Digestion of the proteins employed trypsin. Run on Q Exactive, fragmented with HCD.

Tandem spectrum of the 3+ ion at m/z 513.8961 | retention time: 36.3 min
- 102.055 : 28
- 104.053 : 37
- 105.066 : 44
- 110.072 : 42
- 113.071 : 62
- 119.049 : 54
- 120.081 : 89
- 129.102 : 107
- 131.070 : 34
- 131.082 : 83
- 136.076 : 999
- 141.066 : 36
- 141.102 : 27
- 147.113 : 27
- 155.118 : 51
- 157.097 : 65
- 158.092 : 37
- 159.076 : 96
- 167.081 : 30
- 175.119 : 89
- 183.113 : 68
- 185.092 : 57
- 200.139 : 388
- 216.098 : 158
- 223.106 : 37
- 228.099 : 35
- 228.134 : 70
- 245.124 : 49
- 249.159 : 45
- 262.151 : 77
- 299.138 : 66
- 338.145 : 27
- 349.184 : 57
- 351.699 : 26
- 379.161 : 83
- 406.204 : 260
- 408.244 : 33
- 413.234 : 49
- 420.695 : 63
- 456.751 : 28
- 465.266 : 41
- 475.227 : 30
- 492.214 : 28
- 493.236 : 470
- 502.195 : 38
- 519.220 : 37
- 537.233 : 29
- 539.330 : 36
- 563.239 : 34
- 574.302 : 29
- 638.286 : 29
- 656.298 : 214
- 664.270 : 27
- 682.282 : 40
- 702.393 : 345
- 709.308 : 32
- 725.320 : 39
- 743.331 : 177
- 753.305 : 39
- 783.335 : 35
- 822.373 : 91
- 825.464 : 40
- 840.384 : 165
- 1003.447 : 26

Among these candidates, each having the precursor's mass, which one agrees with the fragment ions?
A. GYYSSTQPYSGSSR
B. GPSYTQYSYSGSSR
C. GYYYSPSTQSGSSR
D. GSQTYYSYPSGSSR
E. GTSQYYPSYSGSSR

E - GTSQYYPSYSGSSR.

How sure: near certain
Assignments:
- a2, 131.082
- imm Y, 136.076
- b2-18, 141.066
- int(PS-28), 157.097
- y1-17, 158.092
- b2, 159.076
- int(PS-18), 167.081
- y1, 175.119
- int(PS), 185.092
- int(SQ), 216.098
- b3-18, 228.099
- y2-17, 245.124
- y2, 262.151
- y3, 349.184
- int(SQY), 379.161
- y4, 406.204
- y8^2, 420.695
- y5-18, 475.227
- y5, 493.236
- b5-18, 519.220
- b5, 537.233
- y6-18, 638.286
- y6, 656.298
- b6-18, 682.282
- y7-18, 725.320
- y7, 743.331
- y8-18, 822.373
- y8, 840.384
- y9, 1003.447